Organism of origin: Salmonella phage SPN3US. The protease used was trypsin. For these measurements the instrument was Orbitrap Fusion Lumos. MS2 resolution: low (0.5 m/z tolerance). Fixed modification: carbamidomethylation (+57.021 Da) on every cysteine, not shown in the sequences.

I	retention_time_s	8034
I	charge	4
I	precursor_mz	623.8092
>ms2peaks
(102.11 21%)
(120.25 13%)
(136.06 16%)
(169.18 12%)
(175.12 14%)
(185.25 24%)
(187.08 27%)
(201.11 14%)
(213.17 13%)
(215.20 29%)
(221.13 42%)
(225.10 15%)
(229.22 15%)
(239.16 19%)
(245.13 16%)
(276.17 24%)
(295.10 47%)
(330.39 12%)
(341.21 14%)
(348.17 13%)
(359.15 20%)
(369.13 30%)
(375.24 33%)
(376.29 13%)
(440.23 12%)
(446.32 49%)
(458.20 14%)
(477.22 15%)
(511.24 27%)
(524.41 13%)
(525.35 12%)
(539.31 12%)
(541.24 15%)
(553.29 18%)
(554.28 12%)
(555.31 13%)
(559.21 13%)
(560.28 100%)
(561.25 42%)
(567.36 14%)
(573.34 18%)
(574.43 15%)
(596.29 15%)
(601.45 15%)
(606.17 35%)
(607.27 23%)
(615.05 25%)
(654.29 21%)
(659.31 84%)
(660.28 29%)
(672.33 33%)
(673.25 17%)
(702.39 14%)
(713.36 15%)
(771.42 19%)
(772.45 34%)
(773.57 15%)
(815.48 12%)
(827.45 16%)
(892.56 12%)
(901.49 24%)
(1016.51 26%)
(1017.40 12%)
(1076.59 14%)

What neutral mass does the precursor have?
2491.208 Da = 4 × (m/z − 1.00728).

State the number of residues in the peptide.
Residues: 24.

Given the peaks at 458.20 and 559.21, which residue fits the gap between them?
The step is 101.01; threonine (T) has residue mass 101.05 and matches it.

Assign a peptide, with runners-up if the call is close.
VDVGSTLVESAGETMDEIVNAVTR
Confidence in the match: 0.99
Close rivals: none close

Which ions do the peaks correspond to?
175.12: y(1)
187.08: a(2)
276.17: y(2)
330.39: y(6)^2
375.24: y(3)
440.23: b(5)-18
446.32: y(4)
458.20: b(5)
541.24: b(6)-18
559.21: b(6)
560.28: y(5)
561.25: y(5) 13C
654.29: b(7)-18
659.31: y(6)
660.28: y(6) 13C
672.33: b(7)
673.25: b(7) 13C
771.42: b(8)
772.45: y(7)
773.57: y(7) 13C
901.49: y(8)
1016.51: y(9)
1017.40: y(9) 13C

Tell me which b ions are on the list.
b5, b6, b7 and b8.